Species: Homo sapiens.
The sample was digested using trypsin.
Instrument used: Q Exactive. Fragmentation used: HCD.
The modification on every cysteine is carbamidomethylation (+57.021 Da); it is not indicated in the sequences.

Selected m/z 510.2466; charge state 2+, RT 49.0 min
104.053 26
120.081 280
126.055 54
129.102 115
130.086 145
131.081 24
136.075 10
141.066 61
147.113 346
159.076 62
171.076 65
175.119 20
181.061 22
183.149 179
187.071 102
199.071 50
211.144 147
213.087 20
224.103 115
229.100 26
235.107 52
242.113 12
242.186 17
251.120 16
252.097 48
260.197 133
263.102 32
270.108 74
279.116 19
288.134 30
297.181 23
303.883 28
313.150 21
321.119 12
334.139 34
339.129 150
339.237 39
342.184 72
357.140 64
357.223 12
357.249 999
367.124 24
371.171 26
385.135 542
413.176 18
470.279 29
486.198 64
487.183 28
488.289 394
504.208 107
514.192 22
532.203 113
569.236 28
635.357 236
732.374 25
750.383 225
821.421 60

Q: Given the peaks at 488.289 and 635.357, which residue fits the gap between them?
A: Observed 147.068, residue mass 147.068, matched to phenylalanine (F).

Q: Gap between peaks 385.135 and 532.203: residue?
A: A difference of 147.068 is observed; it matches phenylalanine (F), residue mass 147.068.

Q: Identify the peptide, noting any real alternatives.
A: (-17.03)-QSADFMPLK
Match probability: 99%

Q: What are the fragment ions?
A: imm(M) (104.053); imm(F) (120.081); y1-H2O (129.102); y1-NH3 (130.086); int(SA-CO) (131.081); int(SA-H2O) (141.066); y1 (147.113); int(SA) (159.076); a2 (171.076); b2-H2O (181.061); int(PL-CO) (183.149); int(AD) (187.071); b2 (199.071); int(PL) (211.144); int(MP) (229.100); int(DF-CO) (235.107); a3 (242.113); y2-H2O (242.186); int(FM-CO) (251.120); b3-H2O (252.097); y2 (260.197); int(DF) (263.102); b3 (270.108); int(FM) (279.116); int(ADF) (334.139); y3-H2O (339.237); int(MPL) (342.184); a4 (357.140); y3 (357.249); b4-H2O (367.124); b4 (385.135); y4-H2O (470.279); y4 (488.289); a5 (504.208); b5-H2O (514.192); b5 (532.203); y5 (635.357); y6-H2O (732.374); y6 (750.383); y7 (821.421)

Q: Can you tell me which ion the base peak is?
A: Peak at m/z 357.249, assigned y3: the last 3 residues (PLK), charge 1+.

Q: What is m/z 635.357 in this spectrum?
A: Ion: y5. m/z: 635.357. Corresponds to the last 5 residues (FMPLK), charge 1+.

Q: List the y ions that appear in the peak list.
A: y1, y2, y3, y4, y5, y6 and y7.